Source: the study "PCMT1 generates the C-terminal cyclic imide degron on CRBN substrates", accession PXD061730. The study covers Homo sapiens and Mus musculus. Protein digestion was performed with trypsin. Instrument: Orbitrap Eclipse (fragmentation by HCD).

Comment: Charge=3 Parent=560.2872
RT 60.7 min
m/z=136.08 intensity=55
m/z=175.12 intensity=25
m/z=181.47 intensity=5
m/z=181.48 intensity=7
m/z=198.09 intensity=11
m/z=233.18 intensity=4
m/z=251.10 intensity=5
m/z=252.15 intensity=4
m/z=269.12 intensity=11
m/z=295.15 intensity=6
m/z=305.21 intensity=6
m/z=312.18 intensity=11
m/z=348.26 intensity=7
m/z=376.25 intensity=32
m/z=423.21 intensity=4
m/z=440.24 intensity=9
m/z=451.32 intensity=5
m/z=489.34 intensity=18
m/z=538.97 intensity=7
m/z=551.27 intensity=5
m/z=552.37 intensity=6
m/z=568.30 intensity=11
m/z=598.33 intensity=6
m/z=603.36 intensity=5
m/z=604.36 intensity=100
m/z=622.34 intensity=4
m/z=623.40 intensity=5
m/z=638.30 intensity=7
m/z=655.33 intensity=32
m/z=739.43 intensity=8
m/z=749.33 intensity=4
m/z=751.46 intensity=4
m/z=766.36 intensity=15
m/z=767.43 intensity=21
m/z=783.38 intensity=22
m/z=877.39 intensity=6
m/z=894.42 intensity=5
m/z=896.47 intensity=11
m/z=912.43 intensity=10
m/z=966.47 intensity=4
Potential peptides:
* [TMTpro]-ALDYEQSQQHR, 99%
Modifications: a TMTpro tag on the N-terminus
Formula: C65[13C]7H112N20[15N]2O24
Calculated monoisotopic mass: 1677.8395 Da
Mass error: +0.1 ppm
Intensity explained: 80%
Backbone bonds with an ion: 10 of 10
Source protein: FAT atypical cadherin 1 (Fat1, A0A1L1SQU7)
Protein positions: 2372-2382
Order taken from the database: none
Annotation: 604.36 b3, 136.08 Y immonium, 376.25 b1, 655.33 y5, 175.12 y1, 783.38 y6, 767.43 b4, 489.34 b2, 766.36 y6-NH3, 312.18 y2, 568.30 y4, 896.47 b5, 912.43 y7, 440.24 y3, 739.43 a4, 638.30 y5-NH3, 348.26 a1, 305.21 whole tag, 295.15 y2-NH3, 894.42 y7-H2O, 551.27 y4-NH3, 423.21 y3-NH3